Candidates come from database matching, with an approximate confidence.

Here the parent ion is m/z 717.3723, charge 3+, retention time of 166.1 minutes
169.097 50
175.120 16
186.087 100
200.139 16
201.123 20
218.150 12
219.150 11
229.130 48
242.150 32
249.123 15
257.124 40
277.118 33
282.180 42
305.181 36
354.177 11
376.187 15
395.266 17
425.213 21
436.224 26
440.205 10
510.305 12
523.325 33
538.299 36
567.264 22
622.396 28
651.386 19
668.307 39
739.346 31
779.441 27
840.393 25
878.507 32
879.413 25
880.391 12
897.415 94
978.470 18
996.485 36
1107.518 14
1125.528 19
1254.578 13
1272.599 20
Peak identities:
ion	m/z
y2 +AK	218.150
y3 +S	305.181
y4 +M	436.224
y5 +M	567.264
y6 +T	668.307
y7 +A	739.346
y8 +T	840.393
y9 +G	897.415
y10 +V	996.485
y11 +E	1125.528
y12 +F	1272.599
b3 +AGG	186.087
b4 +A	257.124
b5 +P	354.177
b6 +A	425.213
b7 +I	538.299
b8 +L	651.386
b9 +Q	779.441
b10 +V	878.507
y2-H2O	200.139
y2-NH3	201.123
y9-H2O	879.413
y9-NH3	880.391
y9-H2O 2+	440.205
y10-H2O	978.470
y11-H2O	1107.518
y12-H2O	1254.578
a4	229.130
a7	510.305
internal AP	169.097
internal LQ	242.150
internal FE-CO	249.123
internal FE	277.118
internal PAI	282.180
internal VFE	376.187
internal PAIL	395.266
internal PAILQ	523.325
internal PAILQV	622.396
Interpretation: AGGAPAILQVFEVGTATMMSAK
Match confidence: 99%
Also possible: nothing close
Formula: C94H156N24O29S2 | Calculated monoisotopic mass: 2149.0911 Da | Bonds covered: 18 of 21 | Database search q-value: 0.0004 | Source protein: sn-glycerol-3-phosphate-binding periplasmic protein UgpB (ugpB, Q1LLP2) | Precursor neutral mass: 2149.095 Da

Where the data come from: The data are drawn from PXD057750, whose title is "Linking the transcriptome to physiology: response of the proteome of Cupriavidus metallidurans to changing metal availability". Species: Cupriavidus metallidurans CH34. Recorded for this sample: medium: Tris-buffered mineral salt medium with sodium gluconate. The sample was digested using trypsin. Instrument: Orbitrap Exploris 480 (fragmentation by HCD).